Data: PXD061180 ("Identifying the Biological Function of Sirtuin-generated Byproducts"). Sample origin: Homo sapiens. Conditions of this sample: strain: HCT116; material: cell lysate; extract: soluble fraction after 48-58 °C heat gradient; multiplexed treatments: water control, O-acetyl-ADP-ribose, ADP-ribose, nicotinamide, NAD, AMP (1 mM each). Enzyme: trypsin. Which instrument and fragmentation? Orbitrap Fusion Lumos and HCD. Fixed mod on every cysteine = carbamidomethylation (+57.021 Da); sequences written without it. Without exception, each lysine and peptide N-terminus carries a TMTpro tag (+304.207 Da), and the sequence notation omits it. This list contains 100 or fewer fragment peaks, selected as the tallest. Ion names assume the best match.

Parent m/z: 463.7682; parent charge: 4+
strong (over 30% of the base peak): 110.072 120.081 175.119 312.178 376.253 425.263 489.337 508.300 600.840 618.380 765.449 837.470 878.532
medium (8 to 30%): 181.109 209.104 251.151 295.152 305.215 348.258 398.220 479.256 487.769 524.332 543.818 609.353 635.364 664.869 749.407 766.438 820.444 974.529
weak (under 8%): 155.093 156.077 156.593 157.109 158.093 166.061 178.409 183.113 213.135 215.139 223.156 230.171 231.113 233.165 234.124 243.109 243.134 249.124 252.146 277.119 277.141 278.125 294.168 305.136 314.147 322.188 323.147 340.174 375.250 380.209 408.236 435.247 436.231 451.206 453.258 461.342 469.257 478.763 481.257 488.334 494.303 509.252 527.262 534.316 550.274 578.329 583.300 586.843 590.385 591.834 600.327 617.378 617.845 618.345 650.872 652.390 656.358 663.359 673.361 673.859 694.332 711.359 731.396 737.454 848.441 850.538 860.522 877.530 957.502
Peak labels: y1 175.119 | y2 312.178 | y2²⁺ 156.593 | y3 425.263 | y3²⁺ 213.135 | y4 524.332 | y5 652.390 | y6 766.438 | y7 837.470 | y8 974.529 | y8²⁺ 487.769 | y10²⁺ 617.845 | b1 376.253 | b2 489.337 | b3 618.380 | b4 765.449 | b5 878.532 | b6²⁺ 508.300 | b7²⁺ 543.818 | b8²⁺ 600.840 | b9²⁺ 664.869 | y1-H2O 157.109 | y1-NH3 158.093 | y2-H2O 294.168 | y2-NH3 295.152 | y3-NH3 408.236 | y5-NH3 635.364 | y6-NH3 749.407 | y7-NH3 820.444 | y8-NH3 957.502 | y8-NH3²⁺ 479.256 | y11-H2O²⁺ 673.361 | y11-NH3²⁺ 673.859 | b5-H2O 860.522 | b8-H2O²⁺ 591.834 | b9-NH3²⁺ 656.358 | a1 348.258 | a2 461.342 | a3 590.385 | a4 737.454 | a5 850.538 | internal HA-CO 181.109 | internal HA 209.104 | internal LE-CO 215.139 | internal LH-CO 223.156 | internal NQ 243.109 | internal LE 243.134 | internal EF-CO 249.124 | internal LH 251.151 | internal EF 277.119 | internal ANQ 314.147 | internal LHA 322.188 | internal HAN 323.147 | internal FLH 398.220 | internal LHAN 436.231 | internal HANQ 451.206 | internal FLHA 469.257 | internal EFLH 527.262 | imm H 110.072 | imm F 120.081 | tag ion 305.215 | y10²⁺ 13C 618.345
Peptide: ALEFLHANQVIHR
Assignment confidence: 99%
Molecular formula: C78[13C]7H135N23[15N]2O21; Intensity explained: 87%; Residues the ladder does not order: none